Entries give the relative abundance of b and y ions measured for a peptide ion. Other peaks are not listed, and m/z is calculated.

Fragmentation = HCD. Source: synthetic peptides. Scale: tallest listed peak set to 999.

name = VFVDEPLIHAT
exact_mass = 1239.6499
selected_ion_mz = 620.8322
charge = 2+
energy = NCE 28
MZ	relative abundance	Ion
247.144	999	b2
328.162	330	y3
346.213	70	b3
441.246	60	y4
461.239	40	b4
497.764	30	y9^2+
571.298	70	y10^2+
590.282	30	b5
651.382	490	y6
780.425	130	y7
895.452	490	y8
994.520	619	y9
1141.589	60	y10
//

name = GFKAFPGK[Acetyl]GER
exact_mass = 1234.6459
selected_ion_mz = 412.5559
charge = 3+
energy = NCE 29
MZ	relative abundance	Ion
175.119	230	y1
205.097	40	b2
266.148	90	y4^2+
304.162	60	y2
324.679	30	b6^2+
333.192	50	b3
343.185	619	y6^2+
361.183	999	y3
404.229	270	b4
416.719	30	y7^2+
516.285	110	y9^2+
531.289	430	y4
551.298	619	b5
588.310	819	y5
648.350	20	b6
685.363	320	y6
705.372	30	b7
832.431	60	y7
903.468	50	y8
//

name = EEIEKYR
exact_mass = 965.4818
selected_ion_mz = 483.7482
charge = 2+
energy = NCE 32
MZ	relative abundance	Ion
175.119	250	y1
259.092	450	b2
298.164	50	y4^2+
338.182	380	y2
354.706	380	y5^2+
372.177	40	b3
419.227	150	y6^2+
466.277	549	y3
595.320	999	y4
708.404	709	y5
792.377	20	b6
837.446	60	y6
//

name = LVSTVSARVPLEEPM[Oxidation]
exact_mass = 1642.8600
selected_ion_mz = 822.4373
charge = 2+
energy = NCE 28
MZ	relative abundance	Ion
166.053	110	y1
213.160	80	b2
263.106	999	y2
300.192	20	b3
392.149	30	y3
401.239	20	b4
731.328	70	y6
814.478	50	b8
830.396	20	y7
913.547	100	b9
986.498	10	y8
1057.535	20	y9
1123.683	30	b11
1144.567	80	y10
1243.635	20	y11
1252.726	80	b12
1381.769	270	b13
1431.715	40	y13
//

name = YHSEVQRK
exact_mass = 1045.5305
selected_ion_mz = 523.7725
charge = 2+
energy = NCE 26
MZ	relative abundance	Ion
147.113	50	y1
301.130	749	b2
388.162	60	b3
431.272	10	y3
442.241	430	y7^2+
450.720	100	b7^2+
517.204	10	b4
530.341	60	y4
616.273	10	b5
659.383	110	y5
744.331	20	b6
746.416	999	y6
//

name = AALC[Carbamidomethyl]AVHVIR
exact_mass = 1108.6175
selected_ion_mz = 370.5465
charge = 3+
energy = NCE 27
MZ	relative abundance	Ion
143.081	270	b2
175.119	130	y1
256.166	10	b3
262.669	200	y4^2+
288.203	130	y2
312.203	100	y5^2+
347.722	160	y6^2+
387.271	240	y3
416.196	20	b4
427.737	999	y7^2+
484.279	420	y8^2+
519.797	160	y9^2+
524.330	609	y4
623.399	360	y5
694.436	629	y6
854.466	330	y7
//

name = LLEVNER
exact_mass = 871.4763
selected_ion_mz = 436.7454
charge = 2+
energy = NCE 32
MZ	relative abundance	Ion
175.119	100	y1
227.175	140	b2
304.162	20	y2
356.218	20	b3
418.204	90	y3
517.273	270	y4
646.315	999	y5
759.400	280	y6
//

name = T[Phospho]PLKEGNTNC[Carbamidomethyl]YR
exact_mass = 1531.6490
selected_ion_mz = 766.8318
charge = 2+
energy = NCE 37
MZ	relative abundance	Ion
175.119	90	y1
338.182	40	y2
498.213	40	y3
571.256	220	y9^2+
612.256	70	y4
627.798	40	y10^2+
676.325	110	y11^2+
713.304	80	y5
827.346	50	y6
884.368	519	y7
1013.411	749	y8
1141.505	999	y9
1254.590	130	y10
1351.642	40	y11
//

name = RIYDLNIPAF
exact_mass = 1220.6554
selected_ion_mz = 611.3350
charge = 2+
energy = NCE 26
MZ	relative abundance	Ion
166.086	40	y1
237.123	30	y2
334.176	709	y3
388.208	20	b6^2+
444.751	40	b7^2+
447.260	30	y4
493.277	20	b8^2+
548.283	30	b4
661.367	20	b5
775.410	210	b6
888.494	999	b7
1056.584	60	b9
//

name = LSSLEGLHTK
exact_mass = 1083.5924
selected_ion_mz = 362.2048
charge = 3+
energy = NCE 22
MZ	relative abundance	Ion
147.113	70	y1
193.113	10	y3^2+
201.123	480	b2
248.160	130	y2
278.166	50	y5^2+
288.155	50	b3
342.687	60	y6^2+
385.219	130	y3
399.229	340	y7^2+
442.745	619	y8^2+
486.261	999	y9^2+
498.303	60	y4
555.325	629	y5
587.304	10	b6
684.367	909	y6
797.452	240	y7
884.484	20	y8
//

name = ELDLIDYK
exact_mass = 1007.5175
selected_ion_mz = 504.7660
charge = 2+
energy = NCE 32
MZ	relative abundance	Ion
147.113	250	y1
243.134	50	b2
310.176	999	y2
326.189	10	y5^2+
358.161	50	b3
425.203	619	y3
471.245	10	b4
538.287	599	y4
651.371	270	y5
766.398	559	y6
879.482	30	y7
//

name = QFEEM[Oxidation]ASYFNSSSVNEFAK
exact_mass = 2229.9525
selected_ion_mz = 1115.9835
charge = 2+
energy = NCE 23
MZ	relative abundance	Ion
218.150	166	y2
365.218	500	y3
608.304	500	y5
752.292	333	b6
794.404	333	y7
839.324	333	b7
881.436	333	y8
968.468	500	y9
978.420	166	y17^2+
1002.387	333	b8
1082.511	999	y10
1149.456	333	b9
1229.580	999	y11
1392.643	500	y12
1479.675	500	y13
1550.712	166	y14
//

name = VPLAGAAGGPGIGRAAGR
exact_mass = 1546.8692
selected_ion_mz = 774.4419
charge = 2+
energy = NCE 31
MZ	relative abundance	Ion
175.119	240	y1
197.128	290	b2
310.213	90	b3
374.215	210	y4
381.250	270	b4
438.271	70	b5
456.262	70	y10^2+
509.308	300	b6
520.291	90	y12^2+
580.345	260	b7
584.321	260	y14^2+
619.839	130	y15^2+
637.367	80	b8
676.381	250	y16^2+
694.388	220	b9
724.908	999	y17^2+
854.495	100	y9
968.538	290	y11
1039.576	120	y12
1167.634	190	y14
1174.669	80	b14
1238.671	80	y15
1373.765	130	b17
//